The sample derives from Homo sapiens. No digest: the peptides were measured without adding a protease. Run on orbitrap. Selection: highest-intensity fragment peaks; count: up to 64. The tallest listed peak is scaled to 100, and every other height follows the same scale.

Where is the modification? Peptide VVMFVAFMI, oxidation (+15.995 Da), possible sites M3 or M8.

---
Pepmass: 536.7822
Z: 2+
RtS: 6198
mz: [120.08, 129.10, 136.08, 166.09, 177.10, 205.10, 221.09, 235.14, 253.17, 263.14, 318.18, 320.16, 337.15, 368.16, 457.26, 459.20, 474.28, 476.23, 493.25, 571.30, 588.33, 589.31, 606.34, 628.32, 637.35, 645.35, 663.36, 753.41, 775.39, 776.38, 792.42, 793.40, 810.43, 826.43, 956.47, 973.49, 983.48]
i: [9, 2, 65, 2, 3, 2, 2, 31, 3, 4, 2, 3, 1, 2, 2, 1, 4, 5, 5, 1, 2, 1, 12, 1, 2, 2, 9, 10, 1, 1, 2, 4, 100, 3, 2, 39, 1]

Modification site M3, peptide VVM(ox)FVAFMI. Judged by b4 at 493.25, b6 at 663.36 and b7 at 810.43, the fit is to M3 and not to M8.

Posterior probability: 90%
Fragment ions: imm(F) (120.08); y2 (263.14); a3 (318.18); b4 (493.25); b6-H2O (645.35); b6 (663.36); b7-H2O (792.42); b7 (810.43); y8 (973.49)